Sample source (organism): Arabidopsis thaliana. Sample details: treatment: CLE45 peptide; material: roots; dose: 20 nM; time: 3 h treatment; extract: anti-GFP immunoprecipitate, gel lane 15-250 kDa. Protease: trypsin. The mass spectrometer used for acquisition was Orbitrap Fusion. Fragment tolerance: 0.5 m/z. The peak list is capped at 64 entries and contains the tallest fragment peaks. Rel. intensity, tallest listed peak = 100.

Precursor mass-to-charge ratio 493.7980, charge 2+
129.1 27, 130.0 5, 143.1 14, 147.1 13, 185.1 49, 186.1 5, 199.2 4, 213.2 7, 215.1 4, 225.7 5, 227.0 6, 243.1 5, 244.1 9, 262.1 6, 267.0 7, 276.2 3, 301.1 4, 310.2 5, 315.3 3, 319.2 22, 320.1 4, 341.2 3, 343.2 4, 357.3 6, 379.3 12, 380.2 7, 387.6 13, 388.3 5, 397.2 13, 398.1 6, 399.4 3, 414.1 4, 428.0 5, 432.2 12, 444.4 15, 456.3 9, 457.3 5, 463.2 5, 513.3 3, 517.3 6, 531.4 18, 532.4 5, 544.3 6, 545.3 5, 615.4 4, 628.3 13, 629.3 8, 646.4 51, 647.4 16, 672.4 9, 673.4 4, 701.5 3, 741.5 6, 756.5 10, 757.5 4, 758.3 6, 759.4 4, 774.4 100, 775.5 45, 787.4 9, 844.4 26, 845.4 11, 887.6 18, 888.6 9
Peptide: VIKDVLGDK
Confidence: near certain
Monoisotopic mass: 985.5808 Da | Intensity explained: 63% | Bonds covered: 8 of 8 | Order not fixed by the main ion series: none
Explained peaks: 147.1 y1 | 262.1 y2 | 319.2 y3 | 432.2 y4 | 531.4 y5 | 646.4 y6 | 774.4 y7 | 887.6 y8 | 444.4 y8^2 | 213.2 b2 | 456.3 b4 | 129.1 y1-H2O | 244.1 y2-H2O | 301.1 y3-H2O | 513.3 y5-H2O | 628.3 y6-H2O | 756.5 y7-H2O | 185.1 a2 | 532.4 y5 iso1 | 647.4 y6 iso1 | 775.5 y7 iso1 | 888.6 y8 iso1